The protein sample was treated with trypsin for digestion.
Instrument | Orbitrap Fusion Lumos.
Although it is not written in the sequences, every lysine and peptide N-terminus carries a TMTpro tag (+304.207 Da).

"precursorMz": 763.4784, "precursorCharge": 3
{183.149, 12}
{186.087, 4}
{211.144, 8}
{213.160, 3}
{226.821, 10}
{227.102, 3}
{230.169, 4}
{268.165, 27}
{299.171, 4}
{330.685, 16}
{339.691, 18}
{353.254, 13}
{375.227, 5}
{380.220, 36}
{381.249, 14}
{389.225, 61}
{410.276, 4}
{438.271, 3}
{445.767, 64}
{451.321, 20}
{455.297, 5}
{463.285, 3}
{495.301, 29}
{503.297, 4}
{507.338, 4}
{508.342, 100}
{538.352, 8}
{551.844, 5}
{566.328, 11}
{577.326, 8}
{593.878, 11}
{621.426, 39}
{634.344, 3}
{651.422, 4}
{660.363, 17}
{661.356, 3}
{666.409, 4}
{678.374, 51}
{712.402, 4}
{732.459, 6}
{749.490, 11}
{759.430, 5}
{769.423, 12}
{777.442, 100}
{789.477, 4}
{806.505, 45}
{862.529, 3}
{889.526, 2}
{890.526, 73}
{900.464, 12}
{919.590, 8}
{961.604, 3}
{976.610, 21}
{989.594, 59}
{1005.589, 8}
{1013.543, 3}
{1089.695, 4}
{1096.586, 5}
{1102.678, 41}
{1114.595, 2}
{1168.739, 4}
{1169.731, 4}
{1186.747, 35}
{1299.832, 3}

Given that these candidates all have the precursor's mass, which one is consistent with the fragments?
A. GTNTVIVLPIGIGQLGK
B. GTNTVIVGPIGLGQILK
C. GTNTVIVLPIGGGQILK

Choice A (GTNTVIVLPIGIGQLGK).

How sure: 99%
Peak annotations: 183.149 [internal-LP-CO], 186.087 [internal-GQ], 211.144 [internal-LP], 213.160 [internal-VI], 268.165 [internal-PIG], 299.171 [internal-IGQ], 381.249 [internal-LPIG], 438.271 [internal-PIGIG], 451.321 [y1], 463.285 [b2], 508.342 [y2], 566.328 [internal-PIGIGQ], 577.326 [b3], 593.878 [y9²⁺], 621.426 [y3], 660.363 [b4-H2O], 678.374 [b4], 732.459 [y4-NH3], 749.490 [y4], 759.430 [b5-H2O], 777.442 [b5], 789.477 [y5-NH3], 806.505 [y5], 862.529 [a6], 890.526 [b6], 919.590 [y6], 961.604 [a7], 976.610 [y7], 989.594 [b7], 1089.695 [y8], 1102.678 [b8], 1169.731 [y9-NH3], 1186.747 [y9], 1299.832 [y10]